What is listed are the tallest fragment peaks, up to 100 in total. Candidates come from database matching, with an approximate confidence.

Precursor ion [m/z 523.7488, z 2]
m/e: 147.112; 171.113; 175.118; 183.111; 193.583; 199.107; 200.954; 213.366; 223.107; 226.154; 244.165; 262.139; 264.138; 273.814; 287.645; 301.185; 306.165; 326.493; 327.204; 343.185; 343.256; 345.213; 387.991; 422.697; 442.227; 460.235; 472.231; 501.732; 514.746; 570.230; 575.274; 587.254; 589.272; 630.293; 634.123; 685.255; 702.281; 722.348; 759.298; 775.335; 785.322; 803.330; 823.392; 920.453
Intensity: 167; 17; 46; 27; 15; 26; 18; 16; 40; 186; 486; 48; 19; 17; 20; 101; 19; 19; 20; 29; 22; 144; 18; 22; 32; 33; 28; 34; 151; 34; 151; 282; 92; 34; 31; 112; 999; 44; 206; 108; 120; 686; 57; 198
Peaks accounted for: 147.112 -> y(1), 171.113 -> internal-TP-CO, 199.107 -> internal-TP, 226.154 -> y(2)-H2O, 244.165 -> y(2), 327.204 -> y(3)-H2O, 343.185 -> b(2), 345.213 -> y(3), 442.227 -> y(4)-H2O, 460.235 -> y(4), 472.231 -> b(3), 514.746 -> p-H2O++, 570.230 -> b(4)-NH3, 587.254 -> b(4), 685.255 -> b(5)-NH3, 702.281 -> b(5), 775.335 -> a(6), 785.322 -> b(6)-H2O, 803.330 -> b(6)
Peptide call: RWEDDTPK
Assignment confidence: very strong
Other contenders: none
PTMs: none | Precursor mass error: +0.2 ppm | Share of listed intensity explained: 74% | Observed mass: 1045.483 Da

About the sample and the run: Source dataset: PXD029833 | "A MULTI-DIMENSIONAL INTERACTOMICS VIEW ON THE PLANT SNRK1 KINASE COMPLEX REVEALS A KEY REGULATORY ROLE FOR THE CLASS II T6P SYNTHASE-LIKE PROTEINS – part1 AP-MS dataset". Organism(s): Arabidopsis thaliana. For digestion, trypsin was used.